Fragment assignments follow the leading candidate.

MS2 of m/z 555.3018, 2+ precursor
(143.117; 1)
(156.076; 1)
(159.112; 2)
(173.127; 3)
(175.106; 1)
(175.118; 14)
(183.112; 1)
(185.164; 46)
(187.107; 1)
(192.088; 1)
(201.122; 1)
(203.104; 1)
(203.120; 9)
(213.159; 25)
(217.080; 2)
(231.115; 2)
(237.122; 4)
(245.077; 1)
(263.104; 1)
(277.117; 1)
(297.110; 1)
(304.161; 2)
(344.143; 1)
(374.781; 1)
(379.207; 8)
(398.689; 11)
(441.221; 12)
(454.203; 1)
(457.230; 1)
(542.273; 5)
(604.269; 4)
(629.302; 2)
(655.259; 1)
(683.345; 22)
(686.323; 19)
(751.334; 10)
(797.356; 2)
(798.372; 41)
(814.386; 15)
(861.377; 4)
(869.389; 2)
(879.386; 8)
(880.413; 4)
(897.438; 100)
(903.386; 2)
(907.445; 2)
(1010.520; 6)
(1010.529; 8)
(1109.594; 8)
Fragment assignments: 175.12: y1 +R, 304.16: y2 +E, 441.22: y3 +H, 683.35: y5 +EI, 798.37: y6 +D, 897.44: y7 +V, 1010.53: y8 +I, 213.16: b2 +VI, 880.41: y7-NH3, 185.16: a2, 1109.59: prec, 217.08: int DE-CO, 245.08: int DE, 344.14: int VDE, 457.23: int IVDE
Shortlist: {"VIVDEIHER": "firm"}
Modified residues: none
Cleavages seen: 7 of 8
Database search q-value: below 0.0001
Species: Homo sapiens
Measured neutral mass: 1108.589 Da
Cleavage: one end was not made by the enzyme
Order not shown by the fragments: E5-I6

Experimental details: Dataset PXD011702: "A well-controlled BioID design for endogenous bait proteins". This one is from Homo sapiens. Sample details: strain: HCT116; material: cells; treatment: doxorubicin and biotin; dose: doxorubicin 1 µM; biotin 50 µM; time: 24 h; medium: McCoy's 5A with dialyzed FBS; extract: streptavidin enrichment of biotinylated proteins. Proteins were cut into peptides with trypsin. Data acquired on Q Exactive. Peaks come from MaxQuant's processed lists, in which most multiply charged fragments are given as 1+.